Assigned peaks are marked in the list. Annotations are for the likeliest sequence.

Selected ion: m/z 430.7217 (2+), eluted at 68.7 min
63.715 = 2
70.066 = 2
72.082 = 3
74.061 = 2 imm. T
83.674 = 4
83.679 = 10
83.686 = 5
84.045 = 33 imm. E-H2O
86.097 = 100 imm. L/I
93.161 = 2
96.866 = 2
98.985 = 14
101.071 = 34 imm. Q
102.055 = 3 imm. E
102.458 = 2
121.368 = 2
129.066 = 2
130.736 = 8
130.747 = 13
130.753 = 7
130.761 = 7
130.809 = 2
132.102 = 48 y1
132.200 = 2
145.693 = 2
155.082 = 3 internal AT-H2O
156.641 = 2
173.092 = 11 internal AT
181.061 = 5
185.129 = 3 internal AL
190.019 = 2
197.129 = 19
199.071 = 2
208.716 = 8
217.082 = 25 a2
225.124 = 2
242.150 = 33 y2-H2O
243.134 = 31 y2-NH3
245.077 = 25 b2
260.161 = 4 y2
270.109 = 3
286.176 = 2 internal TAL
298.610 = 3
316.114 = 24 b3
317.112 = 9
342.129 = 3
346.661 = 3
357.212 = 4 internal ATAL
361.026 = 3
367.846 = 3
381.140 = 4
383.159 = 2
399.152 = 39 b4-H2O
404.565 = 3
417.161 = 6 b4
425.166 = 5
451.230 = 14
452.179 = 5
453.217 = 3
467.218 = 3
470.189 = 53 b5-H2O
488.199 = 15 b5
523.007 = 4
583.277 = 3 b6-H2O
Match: DEATALQL [very high]
PTMs: none
Molecular formula: C36H61N9O15
Calculated monoisotopic mass: 859.4287 Da
Mass error: +0.2 ppm
Explained intensity: 72%
Cleavages seen: 6 of 7
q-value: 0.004
Protein's organism: Homo sapiens
Measured neutral mass: 859.429 Da

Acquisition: The sample was taken from Homo sapiens. Sample conditions: material: lung tumor tissue; clinical group: non-small cell lung carcinoma; extract: MHC class I immunoprecipitation (W6/32), eluted peptides. Undigested sample; no protease applied. The mass spectrometer used for acquisition was orbitrap.